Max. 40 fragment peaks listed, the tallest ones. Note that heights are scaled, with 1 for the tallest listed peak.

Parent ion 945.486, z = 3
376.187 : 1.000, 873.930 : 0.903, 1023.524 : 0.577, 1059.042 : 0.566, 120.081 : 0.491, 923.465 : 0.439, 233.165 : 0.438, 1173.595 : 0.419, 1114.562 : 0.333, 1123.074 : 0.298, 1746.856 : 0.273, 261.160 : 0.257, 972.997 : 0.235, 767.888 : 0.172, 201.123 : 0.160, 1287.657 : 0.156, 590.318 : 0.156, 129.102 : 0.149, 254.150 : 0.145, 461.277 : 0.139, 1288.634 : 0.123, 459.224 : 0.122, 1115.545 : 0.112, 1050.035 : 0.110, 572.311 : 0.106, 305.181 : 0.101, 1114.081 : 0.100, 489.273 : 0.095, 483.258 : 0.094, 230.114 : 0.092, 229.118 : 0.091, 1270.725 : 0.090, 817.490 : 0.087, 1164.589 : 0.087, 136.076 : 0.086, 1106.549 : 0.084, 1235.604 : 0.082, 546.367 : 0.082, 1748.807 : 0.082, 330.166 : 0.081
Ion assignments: 305.181 = y3 +TGK | 546.367 = y5 +KL | 817.490 = y7 +RD | 1106.549 = y9 +C[Propionamide]D | 1235.604 = y10 +E | 767.888 = y12^2+ +WL | 1746.856 = y14 +PD | 873.930 = y14^2+ | 923.465 = y15^2+ +V | 972.997 = y16^2+ +V | 1023.524 = y17^2+ +T | 1059.042 = y18^2+ +A | 1123.074 = y19^2+ +Q | 1173.595 = y20^2+ +T | 1287.657 = y22^2+ +DL | 261.160 = b2 +FL | 376.187 = b3 +D | 489.273 = b4 +L | 590.318 = b5 +T | 129.102 = y1-H2O | 201.123 = y4-NH3^2+ | 1050.035 = y18-H2O^2+ | 1114.081 = y19-H2O^2+ | 1114.562 = y19-NH3^2+ | 1164.589 = y20-H2O^2+ | 572.311 = b5-H2O | 233.165 = a2 | 461.277 = a4 | 229.118 = internal-LD | 230.114 = internal-TQ | 330.166 = internal-DLT | 120.081 = F immonium
Top hit: FLDLTQATVVPDWLEC[Propionamide]DRDKLTGK
Certainty: moderate, 70%
Other contenders: something else (very low, 30%)
Measured neutral mass: 2833.436 Da

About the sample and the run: This sample is of Akkermansia muciniphila ATCC BAA-835 origin. Recorded for this sample: strain: MucT (ATCC BAA-835); material: cells; medium: basal medium; treatment: vehicle control; time: 21 h. Digestion enzyme: trypsin. The instrument was Orbitrap Exploris 480, and the fragmentation method was HCD.